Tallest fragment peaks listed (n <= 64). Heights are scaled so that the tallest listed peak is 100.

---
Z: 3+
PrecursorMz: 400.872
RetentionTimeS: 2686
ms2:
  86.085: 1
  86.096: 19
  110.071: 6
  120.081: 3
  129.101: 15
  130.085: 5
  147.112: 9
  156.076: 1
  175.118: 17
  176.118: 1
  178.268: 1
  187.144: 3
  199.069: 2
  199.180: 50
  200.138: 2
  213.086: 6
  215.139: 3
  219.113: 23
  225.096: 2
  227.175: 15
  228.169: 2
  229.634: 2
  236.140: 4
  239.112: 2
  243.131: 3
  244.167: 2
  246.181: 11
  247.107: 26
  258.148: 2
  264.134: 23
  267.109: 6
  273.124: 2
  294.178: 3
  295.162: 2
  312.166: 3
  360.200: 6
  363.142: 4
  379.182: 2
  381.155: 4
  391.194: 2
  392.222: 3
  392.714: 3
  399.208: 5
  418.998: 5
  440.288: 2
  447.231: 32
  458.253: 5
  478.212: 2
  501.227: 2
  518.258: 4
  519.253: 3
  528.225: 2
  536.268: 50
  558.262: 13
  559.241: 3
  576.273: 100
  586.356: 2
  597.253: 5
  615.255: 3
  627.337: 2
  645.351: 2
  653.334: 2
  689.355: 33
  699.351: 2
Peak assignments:
- y1 +K, 147.112
- y2 +V, 246.181
- y4 +PD, 458.253
- y4++, 229.634
- y5 +K, 586.356
- b2 +HE, 267.109
- b3 +N, 381.155
- b4 +F, 528.225
- b5 +S, 615.255
- b8++ +KPD, 478.212
- y1-H2O, 129.101
- y1-NH3, 130.085
- y2-H2O, 228.169
- b3-H2O, 363.142
- b5-H2O, 597.253
- a2, 239.112
- imm(H), 110.071
- imm(F), 120.081
Sequence: HENFSKPDVK - probable, 90%
Elemental formula: C53H81N15O17
Theoretical neutral mass: 1199.5935 Da
Bond coverage: 7 of 9
Residues the ladder does not order: H1-E2, P7-D8

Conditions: Experimental condition: organism: Saccharomyces cerevisiae. The proteins had been digested by trypsin. Ions fragmented via HCD.